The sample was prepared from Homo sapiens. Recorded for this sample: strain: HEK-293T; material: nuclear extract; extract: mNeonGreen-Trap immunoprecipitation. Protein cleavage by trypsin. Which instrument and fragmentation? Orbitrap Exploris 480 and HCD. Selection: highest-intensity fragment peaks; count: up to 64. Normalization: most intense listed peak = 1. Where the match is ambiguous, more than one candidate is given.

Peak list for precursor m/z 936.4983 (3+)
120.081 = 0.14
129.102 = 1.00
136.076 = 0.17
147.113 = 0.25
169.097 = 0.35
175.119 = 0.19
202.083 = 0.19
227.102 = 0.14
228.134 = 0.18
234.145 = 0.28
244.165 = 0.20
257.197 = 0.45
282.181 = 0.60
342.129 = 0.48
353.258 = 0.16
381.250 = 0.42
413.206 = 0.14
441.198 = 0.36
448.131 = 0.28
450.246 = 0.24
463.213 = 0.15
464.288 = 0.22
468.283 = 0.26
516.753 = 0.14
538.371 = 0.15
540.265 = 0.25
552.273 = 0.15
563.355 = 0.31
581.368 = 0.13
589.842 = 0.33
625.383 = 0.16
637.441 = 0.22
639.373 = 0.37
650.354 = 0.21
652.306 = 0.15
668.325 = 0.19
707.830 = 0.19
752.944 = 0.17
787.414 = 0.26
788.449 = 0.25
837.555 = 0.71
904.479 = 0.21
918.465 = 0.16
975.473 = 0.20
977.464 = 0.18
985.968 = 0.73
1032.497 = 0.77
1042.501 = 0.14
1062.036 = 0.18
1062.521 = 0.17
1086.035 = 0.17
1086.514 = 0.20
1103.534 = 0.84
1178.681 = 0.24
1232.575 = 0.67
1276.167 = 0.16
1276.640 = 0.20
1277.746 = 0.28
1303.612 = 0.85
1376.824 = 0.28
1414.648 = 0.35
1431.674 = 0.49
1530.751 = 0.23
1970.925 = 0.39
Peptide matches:
  KKPALVSIPEDVVQAEAGGMHTVCLSK (confidence 99%)
Mods: none
Calculated monoisotopic mass: 2806.4721 Da
Precursor error: +0.3 ppm
Bond coverage: 18 of 26
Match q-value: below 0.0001
Source protein: Regulator of chromosome condensation (RCC1, P18754)
Observed mass: 2806.473 Da
Fragment ions:
  129.102 b2^2
  147.113 y1
  169.097 int PA
  227.102 int PE
  228.134 int VQ
  234.145 y2
  257.197 b2
  282.181 int PAL
  342.129 int PED
  381.250 int PALV
  441.198 int PEDV
  468.283 int PALVS
  516.753 y10^2
  538.371 b5
  540.265 int PEDVV
  552.273 y11^2
  581.368 int PALVSI
  589.842 b11^2
  637.441 b6
  639.373 b12^2
  650.354 y6
  652.306 y13^2
  668.325 int PEDVVQ
  707.830 y14-NH3^2
  752.944 b14^2
  787.414 y7
  788.449 b15^2
  837.555 b8
  918.465 y8
  975.473 y9
  977.464 y19-NH3^2
  985.968 y19^2
  1032.497 y10
  1042.501 y20^2
  1086.035 y21^2
  1086.514 y11-NH3
  1103.534 y11
  1178.681 b11
  1232.575 y12
  1276.167 y25^2
  1277.746 b12
  1303.612 y13
  1376.824 b13
  1414.648 y14-NH3
  1431.674 y14
  1530.751 y15
  1970.925 y19